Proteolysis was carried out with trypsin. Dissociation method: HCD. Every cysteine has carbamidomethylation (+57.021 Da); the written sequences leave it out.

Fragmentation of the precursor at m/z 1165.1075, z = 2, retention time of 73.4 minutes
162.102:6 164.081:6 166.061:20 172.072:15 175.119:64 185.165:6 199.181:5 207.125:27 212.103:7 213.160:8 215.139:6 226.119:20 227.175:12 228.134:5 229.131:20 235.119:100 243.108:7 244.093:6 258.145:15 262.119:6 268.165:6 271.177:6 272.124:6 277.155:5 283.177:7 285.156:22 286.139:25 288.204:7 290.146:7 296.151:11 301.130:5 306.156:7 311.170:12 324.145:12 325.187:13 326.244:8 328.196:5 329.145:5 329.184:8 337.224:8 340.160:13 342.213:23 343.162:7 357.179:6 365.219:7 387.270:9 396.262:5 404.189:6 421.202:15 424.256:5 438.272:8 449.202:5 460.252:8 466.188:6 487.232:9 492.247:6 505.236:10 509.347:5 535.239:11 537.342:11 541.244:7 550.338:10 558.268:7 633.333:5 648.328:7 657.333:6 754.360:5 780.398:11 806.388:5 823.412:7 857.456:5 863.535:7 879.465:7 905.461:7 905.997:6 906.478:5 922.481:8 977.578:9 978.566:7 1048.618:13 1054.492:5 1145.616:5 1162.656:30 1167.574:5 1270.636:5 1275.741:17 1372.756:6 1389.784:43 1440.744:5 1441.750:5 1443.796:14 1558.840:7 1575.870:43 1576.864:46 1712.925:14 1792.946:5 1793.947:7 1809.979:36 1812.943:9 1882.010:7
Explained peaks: 175.119 y1, 288.204 y2, 387.270 y3, 550.338 y4, 863.535 y7, 977.578 y8, 1048.618 y9, 1162.656 y10, 1275.741 y11, 1389.784 y12, 1575.870 y13, 1712.925 y14, 1809.979 y15, 286.139 b3, 449.202 b4, 754.360 b7, 1167.574 b10, 271.177 y2-NH3, 1372.756 y12-NH3, 1558.840 y13-NH3, 1792.946 y15-NH3, 258.145 a3, 306.156 int APH, 421.202 int PHW, 535.239 int PHWN, 648.328 int PHWNI, 1576.864 y13 13C, 1793.947 y15-NH3 13C
Candidate: N(deam)GIYAPHWNINANSLLYVIR
P(correct): 0.60